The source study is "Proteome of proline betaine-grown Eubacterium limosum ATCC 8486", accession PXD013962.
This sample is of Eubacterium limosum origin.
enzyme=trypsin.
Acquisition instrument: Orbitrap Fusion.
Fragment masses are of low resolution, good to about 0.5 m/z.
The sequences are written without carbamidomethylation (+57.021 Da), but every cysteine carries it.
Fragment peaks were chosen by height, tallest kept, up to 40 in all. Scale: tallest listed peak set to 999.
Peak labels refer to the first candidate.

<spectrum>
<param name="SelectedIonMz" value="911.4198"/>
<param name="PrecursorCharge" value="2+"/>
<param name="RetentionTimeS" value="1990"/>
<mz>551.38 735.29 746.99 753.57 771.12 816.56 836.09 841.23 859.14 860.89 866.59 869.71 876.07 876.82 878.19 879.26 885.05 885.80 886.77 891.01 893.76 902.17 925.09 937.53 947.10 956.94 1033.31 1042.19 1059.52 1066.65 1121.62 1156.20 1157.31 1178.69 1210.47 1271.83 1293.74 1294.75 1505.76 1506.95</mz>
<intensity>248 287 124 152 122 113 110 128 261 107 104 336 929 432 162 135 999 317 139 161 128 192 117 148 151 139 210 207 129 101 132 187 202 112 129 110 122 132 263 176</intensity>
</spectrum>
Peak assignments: y4 (551.38), y6 (735.29), y7 (866.59), y8 (937.53), y9 (1066.65), y16++ (876.07), b9 (885.80), b13 (1271.83), y10-NH3 (1178.69), b9 13C (886.77)
Likeliest peptide: ANGIASLEEAMAICDEK [0.90]
Modifications: only the fixed ones | Elemental formula: C74H124N20O29S2 | Theoretical neutral mass: 1820.8285 Da | Cleavages seen: 6 of 16 | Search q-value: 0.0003 | Source protein: GGGtGRT protein (B2M23_11425, A0AAC9W3C5) | Residues: 20-36 | Taxon: Eubacterium limosum | Stretches of unproven order: N2-E8, A12-I13, C14-K17